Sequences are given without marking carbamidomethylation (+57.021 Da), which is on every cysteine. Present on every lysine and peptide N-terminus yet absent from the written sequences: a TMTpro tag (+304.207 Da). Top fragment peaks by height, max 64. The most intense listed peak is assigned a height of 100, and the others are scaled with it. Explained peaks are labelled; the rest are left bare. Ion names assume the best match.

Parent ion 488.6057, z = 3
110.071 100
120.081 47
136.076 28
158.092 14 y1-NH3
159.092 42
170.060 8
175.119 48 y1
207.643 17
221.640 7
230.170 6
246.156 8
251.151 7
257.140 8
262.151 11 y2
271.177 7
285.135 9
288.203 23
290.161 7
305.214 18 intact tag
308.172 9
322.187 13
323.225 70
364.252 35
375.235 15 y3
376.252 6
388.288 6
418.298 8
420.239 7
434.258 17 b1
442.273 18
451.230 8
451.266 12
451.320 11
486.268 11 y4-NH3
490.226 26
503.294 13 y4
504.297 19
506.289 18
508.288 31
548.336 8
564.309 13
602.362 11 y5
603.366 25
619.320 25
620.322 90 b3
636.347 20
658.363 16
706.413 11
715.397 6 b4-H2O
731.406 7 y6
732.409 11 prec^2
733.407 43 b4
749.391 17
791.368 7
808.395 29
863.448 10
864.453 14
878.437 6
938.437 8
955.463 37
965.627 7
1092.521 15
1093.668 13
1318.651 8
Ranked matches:
- EEGLEVQISR: 99%
PTMs: only the fixed ones | Monoisotopic mass: 1462.7952 Da | Mass error: +0.0 ppm | Explained intensity: 26% | Bond coverage: 8 of 9 | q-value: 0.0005 | Order not shown by the fragments: E2-G3

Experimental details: The specimen is from Rattus norvegicus. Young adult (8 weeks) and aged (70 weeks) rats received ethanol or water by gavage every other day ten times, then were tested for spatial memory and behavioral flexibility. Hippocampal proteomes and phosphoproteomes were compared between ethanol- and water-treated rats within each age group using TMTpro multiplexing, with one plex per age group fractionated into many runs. Experimental condition: material: hippocampus; time: young adult (8 weeks old at start); tmt mix: ethanol gavage and water gavage rats; fraction: 10. Proteins were digested with trypsin. Which instrument? Q Exactive HF.